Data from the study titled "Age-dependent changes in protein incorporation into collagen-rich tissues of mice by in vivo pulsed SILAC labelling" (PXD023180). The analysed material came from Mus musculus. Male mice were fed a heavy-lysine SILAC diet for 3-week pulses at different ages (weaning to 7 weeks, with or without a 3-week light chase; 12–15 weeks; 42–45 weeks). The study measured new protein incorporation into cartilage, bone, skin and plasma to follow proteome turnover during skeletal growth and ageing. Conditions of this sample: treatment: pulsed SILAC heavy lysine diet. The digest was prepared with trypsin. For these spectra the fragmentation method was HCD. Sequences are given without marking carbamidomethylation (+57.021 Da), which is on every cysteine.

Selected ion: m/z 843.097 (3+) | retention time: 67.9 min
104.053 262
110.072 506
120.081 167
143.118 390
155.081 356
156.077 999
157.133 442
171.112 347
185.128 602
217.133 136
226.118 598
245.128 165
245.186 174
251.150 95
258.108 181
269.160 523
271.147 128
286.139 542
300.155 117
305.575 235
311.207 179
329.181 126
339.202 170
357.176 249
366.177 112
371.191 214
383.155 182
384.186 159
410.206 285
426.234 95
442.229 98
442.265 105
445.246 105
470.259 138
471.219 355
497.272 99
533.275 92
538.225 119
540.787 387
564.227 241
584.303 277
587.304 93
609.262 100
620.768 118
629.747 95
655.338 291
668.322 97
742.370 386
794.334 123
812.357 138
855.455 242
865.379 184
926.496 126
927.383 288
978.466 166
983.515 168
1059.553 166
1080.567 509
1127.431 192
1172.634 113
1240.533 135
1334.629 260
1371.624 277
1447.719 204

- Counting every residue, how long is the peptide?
  26 amino acid residues.

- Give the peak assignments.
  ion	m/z
y1	156.08
y2	269.16
y3	384.19
y4	471.22
y5	584.30
y7	742.37
y8	855.46
y9	926.50
y10	983.52
y11	1080.57
y11 2+	540.79
b2	171.11
b3	286.14
b4	357.18
b5	470.26
b7	655.34
b14	1334.63
b15	1447.72
y2-H2O	251.15
y3-H2O	366.18
a2	143.12
a4	329.18
a5	442.27
internal PG	155.08
internal AL-CO	157.13
internal AL	185.13
internal PGA	226.12
internal ADA	258.11
internal DAL	300.16
internal LPGA	339.20
internal ADAL	371.19
internal PGALS	426.23
internal PGALSA	497.27
imm(H)	110.07

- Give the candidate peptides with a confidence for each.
  VADALANAAGHLDDLPGALSALSDLH, very high

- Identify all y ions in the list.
  y1, y2, y3, y4, y5, y7, y8, y9, y10 and y11.

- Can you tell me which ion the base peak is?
  m/z 156.077 = y1; the last residue (H), charge 1+.